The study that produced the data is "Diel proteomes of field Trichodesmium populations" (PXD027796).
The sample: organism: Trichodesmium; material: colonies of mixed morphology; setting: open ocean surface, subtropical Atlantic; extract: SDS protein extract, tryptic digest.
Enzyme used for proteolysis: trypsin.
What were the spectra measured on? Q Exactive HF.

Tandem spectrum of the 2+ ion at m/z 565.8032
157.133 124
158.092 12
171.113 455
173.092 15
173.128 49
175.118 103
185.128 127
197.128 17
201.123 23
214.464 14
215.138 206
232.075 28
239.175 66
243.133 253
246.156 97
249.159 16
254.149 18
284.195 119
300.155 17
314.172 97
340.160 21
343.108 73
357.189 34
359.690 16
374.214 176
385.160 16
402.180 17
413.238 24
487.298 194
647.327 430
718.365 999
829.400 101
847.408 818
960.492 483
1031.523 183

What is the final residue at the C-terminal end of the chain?
R (arginine).

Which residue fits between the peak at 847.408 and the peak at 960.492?
The interval measures 113.084 and matches leucine or isoleucine (L/I), residue mass 113.084.

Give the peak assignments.
  157.133 int. AL-CO
  158.092 y1-NH3
  171.113 b2
  175.118 y1
  185.128 int. AL
  215.138 int. LE-CO
  232.075 int. AC(+57.02)
  243.133 int. LE
  246.156 y2
  284.195 b3
  314.172 int. ALE
  357.189 y3-NH3
  359.690 y6 2+
  374.214 y3
  402.180 int. C(+57.02)IQ
  413.238 b4
  487.298 y4
  647.327 y5
  718.365 y6
  829.400 y7-H2O
  847.408 y7
  960.492 y8
  1031.523 y9

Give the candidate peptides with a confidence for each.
{"VALEAC(+57.02)IQAR": "99%"}

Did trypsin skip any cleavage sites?
None were missed.

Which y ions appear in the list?
y1, y2, y3, y4, y5, y6, y7, y8 and y9.

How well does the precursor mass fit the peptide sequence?
The error is +0.4 ppm, given a calculated m/z of 565.8030.

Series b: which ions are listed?
b2, b3 and b4.